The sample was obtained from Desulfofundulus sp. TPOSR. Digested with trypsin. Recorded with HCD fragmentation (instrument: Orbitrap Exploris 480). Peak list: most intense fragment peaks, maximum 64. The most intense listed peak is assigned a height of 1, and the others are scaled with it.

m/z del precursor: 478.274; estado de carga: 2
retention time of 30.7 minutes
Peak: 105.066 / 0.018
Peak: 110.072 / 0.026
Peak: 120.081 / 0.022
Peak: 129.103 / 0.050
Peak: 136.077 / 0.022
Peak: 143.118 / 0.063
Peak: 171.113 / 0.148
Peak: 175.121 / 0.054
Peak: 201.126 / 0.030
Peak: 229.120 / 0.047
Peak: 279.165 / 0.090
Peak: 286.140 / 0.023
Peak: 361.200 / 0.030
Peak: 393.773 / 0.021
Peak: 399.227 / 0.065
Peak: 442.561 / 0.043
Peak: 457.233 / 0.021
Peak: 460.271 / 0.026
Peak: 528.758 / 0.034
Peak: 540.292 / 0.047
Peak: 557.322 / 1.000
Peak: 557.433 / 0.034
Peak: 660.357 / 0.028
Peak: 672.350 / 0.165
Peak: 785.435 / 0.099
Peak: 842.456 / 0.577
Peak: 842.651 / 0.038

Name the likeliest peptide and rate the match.
IGLDPVWR (high, 99%)

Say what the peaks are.
143.12 → a2
171.11 → b2
175.12 → y1
201.13 → internal LD-CO
229.12 → internal LD
279.17 → y4++
286.14 → internal GLD
361.20 → y2
399.23 → b4
460.27 → y3
540.29 → y4-NH3
557.32 → y4
672.35 → y5
785.44 → y6
842.46 → y7